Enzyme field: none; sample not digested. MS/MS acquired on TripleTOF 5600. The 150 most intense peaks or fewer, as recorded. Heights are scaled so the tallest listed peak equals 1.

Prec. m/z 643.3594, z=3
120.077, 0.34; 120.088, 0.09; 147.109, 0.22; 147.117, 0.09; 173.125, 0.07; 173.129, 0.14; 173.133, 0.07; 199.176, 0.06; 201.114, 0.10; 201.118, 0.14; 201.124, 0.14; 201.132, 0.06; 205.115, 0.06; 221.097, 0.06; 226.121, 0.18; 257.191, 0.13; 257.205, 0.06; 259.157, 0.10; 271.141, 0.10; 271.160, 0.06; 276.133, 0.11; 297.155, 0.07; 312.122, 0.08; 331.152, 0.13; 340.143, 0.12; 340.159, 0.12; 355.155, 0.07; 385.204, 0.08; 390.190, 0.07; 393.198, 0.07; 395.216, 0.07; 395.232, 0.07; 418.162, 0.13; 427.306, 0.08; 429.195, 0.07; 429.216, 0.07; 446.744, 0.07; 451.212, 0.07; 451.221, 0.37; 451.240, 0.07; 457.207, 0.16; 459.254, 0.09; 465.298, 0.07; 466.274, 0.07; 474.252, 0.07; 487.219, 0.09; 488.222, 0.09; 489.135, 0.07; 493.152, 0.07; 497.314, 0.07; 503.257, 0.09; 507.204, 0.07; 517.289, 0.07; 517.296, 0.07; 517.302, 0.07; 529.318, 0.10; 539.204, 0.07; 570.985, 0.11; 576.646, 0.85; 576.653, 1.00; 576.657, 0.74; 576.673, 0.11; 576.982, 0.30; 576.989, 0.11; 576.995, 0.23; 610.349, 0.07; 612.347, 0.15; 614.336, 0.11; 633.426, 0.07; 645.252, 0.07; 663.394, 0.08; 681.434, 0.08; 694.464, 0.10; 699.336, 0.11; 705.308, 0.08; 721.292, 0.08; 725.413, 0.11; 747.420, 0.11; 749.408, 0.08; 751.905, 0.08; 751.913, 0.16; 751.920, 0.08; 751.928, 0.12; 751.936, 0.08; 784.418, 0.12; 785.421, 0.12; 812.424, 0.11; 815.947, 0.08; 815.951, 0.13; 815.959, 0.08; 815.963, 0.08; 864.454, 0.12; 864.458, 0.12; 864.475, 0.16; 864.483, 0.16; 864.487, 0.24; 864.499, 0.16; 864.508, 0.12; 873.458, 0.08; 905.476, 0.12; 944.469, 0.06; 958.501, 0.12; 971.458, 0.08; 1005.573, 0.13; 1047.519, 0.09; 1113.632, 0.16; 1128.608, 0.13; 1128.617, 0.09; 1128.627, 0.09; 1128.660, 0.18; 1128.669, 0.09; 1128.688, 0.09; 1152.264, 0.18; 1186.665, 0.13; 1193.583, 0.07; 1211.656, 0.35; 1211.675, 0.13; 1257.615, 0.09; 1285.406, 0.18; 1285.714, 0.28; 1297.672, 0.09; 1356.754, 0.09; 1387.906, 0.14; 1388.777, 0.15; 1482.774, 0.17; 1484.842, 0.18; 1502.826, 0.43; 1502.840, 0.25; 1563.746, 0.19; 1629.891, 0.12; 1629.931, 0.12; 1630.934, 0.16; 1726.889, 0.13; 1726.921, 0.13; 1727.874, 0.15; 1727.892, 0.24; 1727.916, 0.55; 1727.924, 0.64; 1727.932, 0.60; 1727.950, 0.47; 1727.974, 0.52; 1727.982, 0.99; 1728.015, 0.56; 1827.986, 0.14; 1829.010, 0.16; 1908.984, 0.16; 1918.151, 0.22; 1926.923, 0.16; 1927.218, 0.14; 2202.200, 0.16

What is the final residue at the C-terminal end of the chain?
K, that is, lysine.

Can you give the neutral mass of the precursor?
1927.056 Da; that is (m/z − 1.00728) times 3.

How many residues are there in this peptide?
18 amino acid residues.

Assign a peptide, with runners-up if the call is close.
VTPQNFLAVLRGDAEAVK (0.99)

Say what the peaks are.
| m/z | ion |
|---|---|
| 147.109 | y(1) |
| 517.296 | y(5) |
| 259.157 | y(5)^2+ |
| 958.501 | y(9) |
| 529.318 | y(10)^2+ |
| 1128.627 | y(11) |
| 1388.777 | y(13) |
| 1502.826 | y(14) |
| 751.913 | y(14)^2+ |
| 1630.934 | y(15) |
| 815.951 | y(15)^2+ |
| 1727.950 | y(16) |
| 864.475 | y(16)^2+ |
| 576.653 | y(16)^3+ |
| 201.124 | b(2) |
| 1482.774 | b(14) |
| 614.336 | y(6)-H2O |
| 612.347 | y(12)-H2O^2+ |
| 1484.842 | y(14)-H2O |
| 173.129 | a(2) |
| 576.982 | y(16)^3+ isotope |